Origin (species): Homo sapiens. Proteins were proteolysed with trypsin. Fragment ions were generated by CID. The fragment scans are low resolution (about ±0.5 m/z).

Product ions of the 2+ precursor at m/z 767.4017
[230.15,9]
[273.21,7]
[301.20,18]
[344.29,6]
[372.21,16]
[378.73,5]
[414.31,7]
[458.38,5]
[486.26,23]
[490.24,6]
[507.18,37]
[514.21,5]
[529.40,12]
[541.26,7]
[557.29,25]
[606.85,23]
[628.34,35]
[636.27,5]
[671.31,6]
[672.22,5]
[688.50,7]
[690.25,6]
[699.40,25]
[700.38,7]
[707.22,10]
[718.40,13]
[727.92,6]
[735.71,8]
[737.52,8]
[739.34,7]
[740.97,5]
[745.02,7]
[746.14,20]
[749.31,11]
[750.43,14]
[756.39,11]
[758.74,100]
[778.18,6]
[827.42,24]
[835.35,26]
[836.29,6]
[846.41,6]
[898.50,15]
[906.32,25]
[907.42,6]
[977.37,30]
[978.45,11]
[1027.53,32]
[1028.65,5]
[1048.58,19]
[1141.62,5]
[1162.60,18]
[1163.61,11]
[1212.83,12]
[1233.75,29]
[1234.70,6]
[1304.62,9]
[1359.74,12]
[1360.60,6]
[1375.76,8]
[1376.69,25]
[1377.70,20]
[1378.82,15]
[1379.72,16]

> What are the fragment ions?
y4+ 507.18
y5+ 636.27
y6+ 707.22
y8+ 835.35
y9+ 906.32
y10+ 977.37
y11+ 1048.58
y12+ 1162.60
y13+ 1233.75
b1+ 301.20
b2+ 372.21
b3+ 486.26
b4+ 557.29
b5+ 628.34
b6+ 699.40
b7+ 756.39
b8+ 827.42
b9+ 898.50
b10+ 1027.53
b11+ 1141.62
b13+ 1359.74
y4-NH3+ 490.24
y6-NH3+ 690.25
b7-NH3+ 739.34
a1+ 273.21
a2+ 344.29
a3+ 458.38
a4+ 529.40
a6+ 671.31
p-H2O++ 758.74
b6+ 13C 700.38
y8+ 13C 836.29
y9+ 13C 907.42
y10+ 13C 978.45
b10+ 13C 1028.65
y12+ 13C 1163.61
y13+ 13C 1234.70
b13+ 13C 1360.60

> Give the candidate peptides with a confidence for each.
(tmt)-AANAAAGAAENAFR 99%